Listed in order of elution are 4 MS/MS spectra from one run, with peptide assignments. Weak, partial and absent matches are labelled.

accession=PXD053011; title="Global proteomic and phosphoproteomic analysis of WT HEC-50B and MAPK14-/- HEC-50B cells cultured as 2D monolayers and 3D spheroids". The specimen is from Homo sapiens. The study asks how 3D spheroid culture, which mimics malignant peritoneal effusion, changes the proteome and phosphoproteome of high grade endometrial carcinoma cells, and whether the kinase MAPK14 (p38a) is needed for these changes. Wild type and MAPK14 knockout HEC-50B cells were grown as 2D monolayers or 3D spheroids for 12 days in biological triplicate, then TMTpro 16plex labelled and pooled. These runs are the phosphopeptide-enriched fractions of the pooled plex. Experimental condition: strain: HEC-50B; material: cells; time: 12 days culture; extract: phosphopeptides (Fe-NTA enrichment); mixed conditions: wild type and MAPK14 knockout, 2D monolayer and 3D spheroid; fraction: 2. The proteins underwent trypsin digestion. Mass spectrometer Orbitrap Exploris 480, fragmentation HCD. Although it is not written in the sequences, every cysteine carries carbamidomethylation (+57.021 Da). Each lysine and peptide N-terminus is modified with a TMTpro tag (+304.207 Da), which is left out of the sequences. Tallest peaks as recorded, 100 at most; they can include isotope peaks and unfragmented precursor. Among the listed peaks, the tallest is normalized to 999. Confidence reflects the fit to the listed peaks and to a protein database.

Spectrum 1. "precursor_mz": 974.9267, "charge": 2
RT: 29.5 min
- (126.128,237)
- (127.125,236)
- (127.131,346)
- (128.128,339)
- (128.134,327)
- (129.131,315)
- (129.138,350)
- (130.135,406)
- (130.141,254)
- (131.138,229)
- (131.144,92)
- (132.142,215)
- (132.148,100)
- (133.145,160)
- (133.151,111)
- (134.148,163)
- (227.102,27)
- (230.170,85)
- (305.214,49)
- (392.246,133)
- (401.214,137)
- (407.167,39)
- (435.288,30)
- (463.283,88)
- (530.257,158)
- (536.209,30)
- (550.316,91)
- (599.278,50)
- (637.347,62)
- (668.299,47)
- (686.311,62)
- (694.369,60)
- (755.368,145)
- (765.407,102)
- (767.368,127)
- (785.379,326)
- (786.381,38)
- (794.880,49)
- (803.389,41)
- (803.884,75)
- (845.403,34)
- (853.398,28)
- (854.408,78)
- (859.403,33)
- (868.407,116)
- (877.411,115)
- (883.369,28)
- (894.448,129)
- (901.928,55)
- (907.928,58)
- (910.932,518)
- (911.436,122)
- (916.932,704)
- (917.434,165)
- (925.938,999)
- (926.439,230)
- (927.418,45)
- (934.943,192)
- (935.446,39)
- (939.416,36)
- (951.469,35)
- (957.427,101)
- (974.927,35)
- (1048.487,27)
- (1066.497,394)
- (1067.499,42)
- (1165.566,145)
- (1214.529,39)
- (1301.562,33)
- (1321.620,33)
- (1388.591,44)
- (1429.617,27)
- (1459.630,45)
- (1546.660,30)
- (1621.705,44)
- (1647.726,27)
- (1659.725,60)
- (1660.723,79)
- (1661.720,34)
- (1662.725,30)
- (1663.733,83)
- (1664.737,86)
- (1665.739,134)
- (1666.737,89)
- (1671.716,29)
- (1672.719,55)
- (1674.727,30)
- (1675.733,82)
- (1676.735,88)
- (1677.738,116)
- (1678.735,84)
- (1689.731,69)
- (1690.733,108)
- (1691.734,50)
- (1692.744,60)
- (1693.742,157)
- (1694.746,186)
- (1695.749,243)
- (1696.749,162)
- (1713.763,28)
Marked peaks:
- parent-H3PO4++, 925.938
- reporter ion, 130.135
- b9, 1066.497
- reporter ion, 129.138
- reporter ion, 127.131
- reporter ion, 128.128
- reporter ion, 128.134
- y7-H3PO4, 785.379
- reporter ion, 129.131
- reporter ion, 130.141
- reporter ion, 126.128
- reporter ion, 127.125
- parent-H3PO4++ iso1, 926.439
- reporter ion, 131.138
- reporter ion, 132.142
- reporter ion, 134.148
- reporter ion, 133.145
- y4, 530.257
- b10, 1165.566
- y3, 401.214
- b1, 392.246
- b7, 894.448
- b15-H3PO4++, 868.407
- reporter ion, 133.151
- b6, 765.407
- y9-H3PO4, 957.427
- reporter ion, 132.148
- reporter ion, 131.144
- b3, 550.316
- b2, 463.283
- b14-H3PO4++, 803.884
- b4, 637.347
- y6-H3PO4, 686.311
- b5, 694.369
- y5-H3PO4, 599.278
- tag ion, 305.214
- y15-H3PO4, 1459.630
- y14-H3PO4, 1388.591
- b9 iso1, 1067.499
- y12-H3PO4, 1214.529
- y7-H3PO4 iso1, 786.381
- parent++, 974.927
- b8, 951.469
- b12-H3PO4, 1321.620
- y13-H3PO4, 1301.562
- a2, 435.288
- y2-H2O, 227.102
- b9-H2O, 1048.487
Peptide call: SASSGAEGDVSS[+79.9663]EREP [firm, 99%]
Mods: phosphorylation on S12; Molecular formula: C68[13C]7H123N20[15N]2O36P; Protein: D-aminoacyl-tRNA deacylase 1 (DTD1, Q8TEA8); Precursor neutral mass: 1947.839 Da

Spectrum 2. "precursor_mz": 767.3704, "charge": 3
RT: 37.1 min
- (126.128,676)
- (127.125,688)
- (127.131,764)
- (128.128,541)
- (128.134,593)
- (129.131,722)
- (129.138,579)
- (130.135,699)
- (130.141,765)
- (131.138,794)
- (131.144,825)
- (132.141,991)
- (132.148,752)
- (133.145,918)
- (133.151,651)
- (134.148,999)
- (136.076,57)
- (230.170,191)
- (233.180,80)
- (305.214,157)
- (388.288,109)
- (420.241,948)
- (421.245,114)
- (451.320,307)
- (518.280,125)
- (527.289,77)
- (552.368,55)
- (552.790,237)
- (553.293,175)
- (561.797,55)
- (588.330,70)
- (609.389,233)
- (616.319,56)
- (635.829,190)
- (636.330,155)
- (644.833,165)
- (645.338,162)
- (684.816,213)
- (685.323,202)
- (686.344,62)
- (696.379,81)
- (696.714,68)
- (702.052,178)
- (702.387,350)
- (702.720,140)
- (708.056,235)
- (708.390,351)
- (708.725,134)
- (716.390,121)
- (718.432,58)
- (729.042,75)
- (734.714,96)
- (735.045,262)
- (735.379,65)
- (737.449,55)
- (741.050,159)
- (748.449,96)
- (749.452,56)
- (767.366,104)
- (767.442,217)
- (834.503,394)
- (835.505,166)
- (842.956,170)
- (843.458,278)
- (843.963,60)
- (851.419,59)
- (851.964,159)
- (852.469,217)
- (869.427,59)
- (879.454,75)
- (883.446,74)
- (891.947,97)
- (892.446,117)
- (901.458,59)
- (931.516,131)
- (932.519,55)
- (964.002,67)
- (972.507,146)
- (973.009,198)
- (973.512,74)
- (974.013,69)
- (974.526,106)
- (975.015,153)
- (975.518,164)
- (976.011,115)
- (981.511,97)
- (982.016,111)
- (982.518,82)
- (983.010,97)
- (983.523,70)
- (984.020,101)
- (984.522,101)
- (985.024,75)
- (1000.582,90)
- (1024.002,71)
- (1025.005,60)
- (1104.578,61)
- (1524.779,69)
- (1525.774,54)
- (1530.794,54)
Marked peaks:
- reporter ion, 134.148
- reporter ion, 132.141
- b1, 420.241
- reporter ion, 133.145
- reporter ion, 131.144
- reporter ion, 131.138
- reporter ion, 130.141
- reporter ion, 127.131
- reporter ion, 132.148
- reporter ion, 129.131
- reporter ion, 130.135
- reporter ion, 127.125
- reporter ion, 126.128
- reporter ion, 133.151
- reporter ion, 128.134
- reporter ion, 129.138
- reporter ion, 128.128
- y5, 834.503
- y1, 451.320
- b8-H3PO4++, 552.790
- y3, 609.389
- b10-H3PO4++, 684.816
- b10-H3PO4++ iso1, 685.323
- b8-H3PO4++ iso1, 553.293
- y5 iso1, 835.505
- tag ion, 305.214
- b7++, 518.280
- b5, 716.390
- y14-H3PO4++ iso1, 892.446
- b1 iso1, 421.245
- parent+++, 767.366
- y14-H3PO4++, 891.947
- parent-H3PO4+++, 734.714
- y7-H3PO4, 1000.582
- b6, 879.454
- b3, 588.330
- b8-H3PO4, 1104.578
- imm(Y), 136.076
- internal PAGAYR, 616.319
- y2, 552.368
- y4, 737.449
Peptide call: DPAGAYRS[+79.9663]PS[+79.9663]PQGTK [firm, 99%]
Mods: phosphorylation on S8 and phosphorylation on S10; Molecular formula: C81[13C]14H154N22[15N]4O35P2; Protein: Proline-rich protein 12 (PRR12, Q9ULL5); Precursor neutral mass: 2299.089 Da

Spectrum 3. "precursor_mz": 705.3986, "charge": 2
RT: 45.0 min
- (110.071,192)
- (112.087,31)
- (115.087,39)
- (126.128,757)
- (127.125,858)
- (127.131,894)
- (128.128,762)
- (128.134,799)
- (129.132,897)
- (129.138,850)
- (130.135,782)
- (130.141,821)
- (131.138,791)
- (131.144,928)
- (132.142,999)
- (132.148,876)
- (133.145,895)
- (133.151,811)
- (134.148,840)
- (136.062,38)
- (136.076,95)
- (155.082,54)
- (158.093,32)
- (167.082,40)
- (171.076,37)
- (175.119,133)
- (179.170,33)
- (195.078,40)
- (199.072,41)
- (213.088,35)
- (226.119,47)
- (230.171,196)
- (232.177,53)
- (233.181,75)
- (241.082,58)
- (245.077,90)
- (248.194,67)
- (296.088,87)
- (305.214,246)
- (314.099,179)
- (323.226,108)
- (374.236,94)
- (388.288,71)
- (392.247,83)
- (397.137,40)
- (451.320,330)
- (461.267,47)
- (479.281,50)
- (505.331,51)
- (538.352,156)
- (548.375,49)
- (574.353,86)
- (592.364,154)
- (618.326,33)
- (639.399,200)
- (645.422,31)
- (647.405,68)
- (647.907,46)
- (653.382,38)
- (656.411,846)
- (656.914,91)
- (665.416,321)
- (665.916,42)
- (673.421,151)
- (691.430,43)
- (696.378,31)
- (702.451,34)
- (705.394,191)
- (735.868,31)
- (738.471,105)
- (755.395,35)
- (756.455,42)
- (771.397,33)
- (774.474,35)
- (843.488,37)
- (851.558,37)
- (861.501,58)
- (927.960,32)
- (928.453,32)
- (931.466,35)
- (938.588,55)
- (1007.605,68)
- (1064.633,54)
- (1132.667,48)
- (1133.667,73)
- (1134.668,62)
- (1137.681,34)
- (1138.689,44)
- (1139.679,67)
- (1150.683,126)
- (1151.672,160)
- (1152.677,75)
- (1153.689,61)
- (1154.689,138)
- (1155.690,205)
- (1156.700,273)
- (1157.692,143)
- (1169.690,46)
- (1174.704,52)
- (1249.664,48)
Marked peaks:
- reporter ion, 132.142
- reporter ion, 131.144
- reporter ion, 129.132
- reporter ion, 133.145
- reporter ion, 127.131
- reporter ion, 132.148
- reporter ion, 127.125
- reporter ion, 129.138
- parent-H3PO4++, 656.411
- reporter ion, 134.148
- reporter ion, 130.141
- reporter ion, 133.151
- reporter ion, 128.134
- reporter ion, 131.138
- reporter ion, 130.135
- reporter ion, 128.128
- reporter ion, 126.128
- y1, 451.320
- tag ion, 305.214
- y3, 639.399
- parent++, 705.394
- y2, 538.352
- b4-H3PO4, 673.421
- y4, 738.471
- parent-H3PO4++ iso1, 656.914
- b3-H3PO4, 574.353
- b1, 392.247
- b6-H3PO4, 861.501
- b2-H3PO4, 461.267
- y5, 851.558
- b5-H3PO4, 774.474
- b4, 771.397
Peptide call: SS[+79.9663]LVTSK [tentative, 55%]; S[+79.9663]SLVTSK [tentative, 45%]
Protein: Alpha-endosulfine (ENSA, O43768); Precursor neutral mass: 1408.783 Da

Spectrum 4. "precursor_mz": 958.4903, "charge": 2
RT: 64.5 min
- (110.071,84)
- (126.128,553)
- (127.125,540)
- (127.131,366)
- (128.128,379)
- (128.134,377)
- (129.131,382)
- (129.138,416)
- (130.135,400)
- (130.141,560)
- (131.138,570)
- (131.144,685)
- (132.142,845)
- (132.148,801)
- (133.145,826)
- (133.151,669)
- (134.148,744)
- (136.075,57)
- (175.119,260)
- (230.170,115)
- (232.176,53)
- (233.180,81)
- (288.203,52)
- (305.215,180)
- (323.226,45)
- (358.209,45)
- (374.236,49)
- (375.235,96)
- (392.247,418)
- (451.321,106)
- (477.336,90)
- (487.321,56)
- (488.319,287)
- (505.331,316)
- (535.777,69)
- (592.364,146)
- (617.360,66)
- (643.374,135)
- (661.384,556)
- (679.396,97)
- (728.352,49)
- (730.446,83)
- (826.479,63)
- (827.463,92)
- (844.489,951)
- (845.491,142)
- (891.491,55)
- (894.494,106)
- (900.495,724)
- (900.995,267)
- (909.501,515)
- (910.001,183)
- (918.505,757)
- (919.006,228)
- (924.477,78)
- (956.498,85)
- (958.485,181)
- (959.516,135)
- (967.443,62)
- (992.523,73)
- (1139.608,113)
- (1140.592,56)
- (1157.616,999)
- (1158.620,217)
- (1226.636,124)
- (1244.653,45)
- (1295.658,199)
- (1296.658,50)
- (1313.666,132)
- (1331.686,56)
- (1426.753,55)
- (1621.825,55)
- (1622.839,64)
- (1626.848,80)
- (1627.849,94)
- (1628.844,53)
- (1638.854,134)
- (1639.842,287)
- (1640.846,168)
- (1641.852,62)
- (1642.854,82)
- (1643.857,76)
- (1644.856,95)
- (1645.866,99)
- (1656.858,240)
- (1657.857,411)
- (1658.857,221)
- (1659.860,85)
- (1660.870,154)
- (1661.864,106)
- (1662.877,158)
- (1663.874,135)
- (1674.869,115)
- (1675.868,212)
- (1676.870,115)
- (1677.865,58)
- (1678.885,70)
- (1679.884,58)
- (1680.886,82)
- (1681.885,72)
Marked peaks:
- y10, 1157.616
- y7, 844.489
- reporter ion, 132.142
- reporter ion, 133.145
- reporter ion, 132.148
- reporter ion, 134.148
- reporter ion, 131.144
- reporter ion, 133.151
- reporter ion, 131.138
- reporter ion, 130.141
- b4-H3PO4, 661.384
- reporter ion, 126.128
- reporter ion, 127.125
- parent-H3PO4++, 909.501
- b1, 392.247
- reporter ion, 129.138
- reporter ion, 130.135
- reporter ion, 129.131
- reporter ion, 128.128
- reporter ion, 128.134
- reporter ion, 127.131
- b2, 505.331
- y4, 488.319
- y1, 175.119
- y10 iso1, 1158.620
- parent-H3PO4++ iso1, 910.001
- parent++, 958.485
- tag ion, 305.215
- b3, 592.364
- y7 iso1, 845.491
- y12-H3PO4, 1313.666
- y11-H3PO4, 1226.636
- y10-H2O, 1139.608
- y3, 375.235
- y7-NH3, 827.463
- a2, 477.336
- y6, 730.446
- y5, 617.360
- y7-H2O, 826.479
- b2-H2O, 487.321
- y10-NH3, 1140.592
- y13-H3PO4, 1426.753
- y2, 288.203
- y3-NH3, 358.209
Peptide call: SLSS[+79.9663]PTDNLELSLR [firm, 99%]
Mods: phosphorylation on S4; Molecular formula: C72[13C]7H136N19[15N]2O31P; Protein: ARF GTPase-activating protein GIT1 (GIT1, Q9Y2X7); Precursor neutral mass: 1914.966 Da